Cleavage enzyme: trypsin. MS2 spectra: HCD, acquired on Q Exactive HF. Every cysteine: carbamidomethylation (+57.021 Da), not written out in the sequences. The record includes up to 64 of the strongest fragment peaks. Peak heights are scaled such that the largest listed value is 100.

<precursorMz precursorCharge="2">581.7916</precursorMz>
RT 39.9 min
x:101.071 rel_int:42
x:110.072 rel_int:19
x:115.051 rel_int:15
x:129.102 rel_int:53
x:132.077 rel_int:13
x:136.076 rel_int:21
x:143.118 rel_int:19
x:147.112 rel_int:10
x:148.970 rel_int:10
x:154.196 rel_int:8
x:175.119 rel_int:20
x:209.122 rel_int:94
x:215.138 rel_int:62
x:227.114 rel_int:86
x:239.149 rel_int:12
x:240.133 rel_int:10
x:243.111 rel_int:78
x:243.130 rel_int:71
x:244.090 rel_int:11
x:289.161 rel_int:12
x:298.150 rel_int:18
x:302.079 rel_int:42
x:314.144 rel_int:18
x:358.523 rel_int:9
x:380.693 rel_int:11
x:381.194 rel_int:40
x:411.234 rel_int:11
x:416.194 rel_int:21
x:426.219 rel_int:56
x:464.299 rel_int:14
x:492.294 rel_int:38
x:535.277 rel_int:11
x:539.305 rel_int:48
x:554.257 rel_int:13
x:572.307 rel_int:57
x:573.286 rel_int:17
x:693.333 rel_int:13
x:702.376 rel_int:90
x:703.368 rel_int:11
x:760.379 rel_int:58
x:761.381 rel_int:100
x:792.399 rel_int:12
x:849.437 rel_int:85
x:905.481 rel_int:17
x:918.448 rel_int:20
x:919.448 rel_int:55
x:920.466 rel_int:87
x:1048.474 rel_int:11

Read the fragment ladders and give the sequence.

At charge 2+, a precursor m/z of 581.7916 gives a neutral mass of 1161.569 Da.

Reading from the C-terminal end, the y series starts at water plus a proton (19.018):
y1 175.119: +156.101 = R
y2 289.161: +114.042 = N
y3 426.219: +137.058 = H
y4 539.305: +113.086 = L/I
y5 702.376: +163.071 = Y
y6 849.437: +147.061 = F
y7 920.466: +71.029 = A
MH+ - last y ion: 242.11 = a mass that would fit E + L/I, or N + Q

b series read N-terminus first; origin at a proton (1.007):
b 115.051: +114.044 = maybe N, or G + G
b 243.111: +128.060 = Q
b 314.144: +71.033 = A

Sequence with mass gaps: [gap 114.044]QAFYLHNR. Mass does not tell L from I, so L stands for either.

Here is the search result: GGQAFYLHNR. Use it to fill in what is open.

114.044 Da is GG, whose residues add up to 114.043.
Calculated mass 1161.568 Da; observed 1161.569 Da.

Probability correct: 99%
Ion assignments: Imm-Q at 101.07; Imm-H at 110.07; b_2 at 115.05; Imm-Y at 136.08; y_1 at 175.12; b_3 at 243.11; y_2 at 289.16; b_4 at 314.14; y_3 at 426.22; y_4 at 539.31; prec-17^2+ at 573.29; y_5 at 702.38; y_6 at 849.44; y_7 at 920.47